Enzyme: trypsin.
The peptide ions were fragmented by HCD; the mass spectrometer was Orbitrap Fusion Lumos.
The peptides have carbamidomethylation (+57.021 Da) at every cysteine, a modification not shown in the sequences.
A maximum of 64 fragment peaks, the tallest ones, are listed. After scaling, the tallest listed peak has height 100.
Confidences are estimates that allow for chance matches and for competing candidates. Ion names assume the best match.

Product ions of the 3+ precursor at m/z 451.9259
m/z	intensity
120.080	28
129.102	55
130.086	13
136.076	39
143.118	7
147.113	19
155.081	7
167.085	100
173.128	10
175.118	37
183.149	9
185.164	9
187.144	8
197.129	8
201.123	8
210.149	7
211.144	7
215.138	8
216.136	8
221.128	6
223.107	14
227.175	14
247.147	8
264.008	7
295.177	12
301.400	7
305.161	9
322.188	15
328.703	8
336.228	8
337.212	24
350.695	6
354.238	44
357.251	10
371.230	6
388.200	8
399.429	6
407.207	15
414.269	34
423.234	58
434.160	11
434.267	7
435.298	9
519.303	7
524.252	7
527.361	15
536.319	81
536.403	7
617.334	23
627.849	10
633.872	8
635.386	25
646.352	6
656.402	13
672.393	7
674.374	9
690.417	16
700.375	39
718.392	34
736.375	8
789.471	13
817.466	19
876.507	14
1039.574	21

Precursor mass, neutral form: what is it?
The neutral mass is 1352.756 Da, from (m/z − 1.00728) × 3.

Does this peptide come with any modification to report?
Nope.

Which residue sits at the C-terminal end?
K (lysine).

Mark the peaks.
| m/z | ion |
|---|---|
| 129.102 | y1-H2O |
| 136.076 | imm. Y |
| 414.269 | y4 |
| 1039.574 | y8 |
| 147.113 | y1 |
| 690.417 | y6 |
| 527.361 | y5 |
| 876.507 | y7 |
| 130.086 | y1-NH3 |
| 627.849 | y10^2+ |
| 357.251 | y3 |

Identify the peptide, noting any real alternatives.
{"VSKYWYLGPLK": "90%"}
Looks chimeric with: SYRPLTVLTFR [z=3] - y1 175.118, y2 322.188, b3 407.207, y3 423.234, y4 536.319, y5 635.386, b6 718.392